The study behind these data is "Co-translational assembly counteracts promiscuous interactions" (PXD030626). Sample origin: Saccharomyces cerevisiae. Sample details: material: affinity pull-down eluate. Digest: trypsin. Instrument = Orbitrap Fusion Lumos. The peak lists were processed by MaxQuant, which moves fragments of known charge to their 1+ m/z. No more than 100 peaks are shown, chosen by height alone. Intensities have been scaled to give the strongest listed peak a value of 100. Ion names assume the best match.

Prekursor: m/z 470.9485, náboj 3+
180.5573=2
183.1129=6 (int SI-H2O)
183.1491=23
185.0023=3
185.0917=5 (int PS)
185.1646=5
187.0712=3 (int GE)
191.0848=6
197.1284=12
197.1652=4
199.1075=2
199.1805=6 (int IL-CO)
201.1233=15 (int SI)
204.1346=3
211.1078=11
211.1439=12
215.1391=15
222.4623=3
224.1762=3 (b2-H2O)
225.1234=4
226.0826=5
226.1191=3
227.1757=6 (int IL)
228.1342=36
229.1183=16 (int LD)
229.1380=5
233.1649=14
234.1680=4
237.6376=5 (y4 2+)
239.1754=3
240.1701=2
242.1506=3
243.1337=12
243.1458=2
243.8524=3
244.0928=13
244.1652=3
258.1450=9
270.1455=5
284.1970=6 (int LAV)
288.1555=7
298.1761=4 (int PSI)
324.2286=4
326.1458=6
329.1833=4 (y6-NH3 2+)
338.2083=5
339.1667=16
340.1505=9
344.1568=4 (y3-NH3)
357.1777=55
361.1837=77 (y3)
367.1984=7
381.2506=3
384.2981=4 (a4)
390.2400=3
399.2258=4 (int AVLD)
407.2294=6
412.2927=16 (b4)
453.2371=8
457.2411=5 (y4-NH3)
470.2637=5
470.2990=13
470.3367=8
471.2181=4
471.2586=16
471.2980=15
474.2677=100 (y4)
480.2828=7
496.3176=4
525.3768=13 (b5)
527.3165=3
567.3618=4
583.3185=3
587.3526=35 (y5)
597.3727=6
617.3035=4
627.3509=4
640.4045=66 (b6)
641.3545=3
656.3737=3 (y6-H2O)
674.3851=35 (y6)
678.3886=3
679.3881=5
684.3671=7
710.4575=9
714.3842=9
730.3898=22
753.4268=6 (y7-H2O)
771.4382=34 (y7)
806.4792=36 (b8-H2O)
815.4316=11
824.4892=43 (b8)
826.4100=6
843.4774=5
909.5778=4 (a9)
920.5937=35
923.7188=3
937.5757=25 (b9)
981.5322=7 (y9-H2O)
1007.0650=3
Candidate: KLAVLDPSILGER (confident, 99%)
Mods: none
Precursor error: -0.4 ppm
Share of listed intensity explained: 51%
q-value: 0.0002
Source protein: Intermembrane lipid transfer protein VPS13 (VPS13, Q07878)
Position in protein: 1708-1720
Protein's organism: Saccharomyces cerevisiae
Neutral mass: 1409.824 Da